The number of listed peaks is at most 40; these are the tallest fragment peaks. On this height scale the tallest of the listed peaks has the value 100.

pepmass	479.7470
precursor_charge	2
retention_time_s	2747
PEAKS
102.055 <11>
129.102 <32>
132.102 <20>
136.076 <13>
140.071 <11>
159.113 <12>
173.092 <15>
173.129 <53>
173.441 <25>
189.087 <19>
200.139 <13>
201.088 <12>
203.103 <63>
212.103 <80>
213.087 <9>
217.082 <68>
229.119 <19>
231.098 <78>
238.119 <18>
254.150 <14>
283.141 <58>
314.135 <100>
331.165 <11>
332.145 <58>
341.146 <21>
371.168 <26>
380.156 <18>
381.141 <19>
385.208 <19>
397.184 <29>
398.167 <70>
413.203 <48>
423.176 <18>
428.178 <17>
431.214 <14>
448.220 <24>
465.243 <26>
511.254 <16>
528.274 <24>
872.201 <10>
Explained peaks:
- imm E, 102.055
- y1, 132.102
- a2, 203.103
- b2-H2O, 213.087
- y2-NH3, 229.119
- b2, 231.098
- internal PNA, 283.141
- b3-H2O, 314.135
- b3, 332.145
- internal PNAN, 397.184
- b4-H2O, 413.203
- b4, 431.214
- y5-NH3, 511.254
- b5, 528.274
Putative peptide: TETVPNANI
Reliability: 0.99
Mods: none | Molecular formula: C40H67N11O16 | Monoisotopic mass: 957.4767 Da | Mass error: +2.8 ppm | Share of listed intensity explained: 45% | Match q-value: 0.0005 | Protein: Aldehyde oxidase (AOX1, Q06278) | Protein's organism: Homo sapiens | Measured neutral mass: 957.479 Da

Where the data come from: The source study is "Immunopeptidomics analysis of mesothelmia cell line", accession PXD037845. Taxonomy: Homo sapiens. The analysis was done without digesting the sample with a protease. Measured on Orbitrap Fusion.